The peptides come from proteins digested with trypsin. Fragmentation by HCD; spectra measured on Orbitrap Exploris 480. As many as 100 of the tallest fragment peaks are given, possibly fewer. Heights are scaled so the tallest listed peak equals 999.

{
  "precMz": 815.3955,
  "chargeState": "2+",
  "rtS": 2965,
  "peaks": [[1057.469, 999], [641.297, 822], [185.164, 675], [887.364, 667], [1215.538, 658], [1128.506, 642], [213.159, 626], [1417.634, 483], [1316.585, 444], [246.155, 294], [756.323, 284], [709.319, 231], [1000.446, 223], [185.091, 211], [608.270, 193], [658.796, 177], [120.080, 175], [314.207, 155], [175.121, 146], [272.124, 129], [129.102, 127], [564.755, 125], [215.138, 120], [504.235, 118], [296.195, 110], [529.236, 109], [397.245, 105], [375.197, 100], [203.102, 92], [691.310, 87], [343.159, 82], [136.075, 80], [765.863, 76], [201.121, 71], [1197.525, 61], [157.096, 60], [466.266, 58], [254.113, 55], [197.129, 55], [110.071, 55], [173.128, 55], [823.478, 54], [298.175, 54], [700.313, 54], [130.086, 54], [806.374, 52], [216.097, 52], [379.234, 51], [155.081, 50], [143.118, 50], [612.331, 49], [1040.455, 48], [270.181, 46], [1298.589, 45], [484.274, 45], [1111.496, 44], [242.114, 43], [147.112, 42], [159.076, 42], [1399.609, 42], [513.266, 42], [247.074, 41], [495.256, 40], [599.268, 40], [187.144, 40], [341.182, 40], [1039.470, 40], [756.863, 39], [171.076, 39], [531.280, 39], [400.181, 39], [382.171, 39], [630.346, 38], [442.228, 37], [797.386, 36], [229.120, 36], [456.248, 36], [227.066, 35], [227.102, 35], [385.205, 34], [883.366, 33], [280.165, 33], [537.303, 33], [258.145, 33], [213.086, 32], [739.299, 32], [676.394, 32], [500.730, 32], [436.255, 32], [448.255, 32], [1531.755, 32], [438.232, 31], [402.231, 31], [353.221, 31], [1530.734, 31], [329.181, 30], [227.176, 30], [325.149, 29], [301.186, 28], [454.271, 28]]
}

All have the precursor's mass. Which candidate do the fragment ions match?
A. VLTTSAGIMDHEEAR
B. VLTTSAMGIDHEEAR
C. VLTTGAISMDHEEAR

A fits best. How many b and y ions does each candidate match? 23 for A, 20 for B and 17 for C.

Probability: 99%
Assigned peaks: {"1057.469": "y9", "641.297": "y5", "185.164": "a2", "887.364": "y7", "1215.538": "y11", "1128.506": "y10", "213.159": "b2", "1417.634": "y13", "1316.585": "y12", "246.155": "y2", "756.323": "y6", "709.319": "y13^2", "1000.446": "y8", "185.091": "int. TT-18", "608.270": "y11^2", "658.796": "y12^2", "314.207": "b3", "175.121": "y1", "564.755": "y10^2", "215.138": "int. LT", "504.235": "y4", "296.195": "b3-18", "529.236": "y9^2", "397.245": "b4-18", "375.197": "y3", "203.102": "int. TT", "765.863": "y14^2", "1197.525": "y11-18", "197.129": "int. LT-18", "110.071": "H immonium", "700.313": "y13-18^2", "216.097": "int. SAG", "612.331": "b7-18", "484.274": "b5-18", "159.076": "int. SA", "1399.609": "y13-18", "247.074": "int. MD", "599.268": "y11-18^2", "187.144": "int. LT-28", "756.863": "y14-18^2", "630.346": "b7", "739.299": "y6-17", "500.730": "y8^2", "329.181": "int. SAGI"}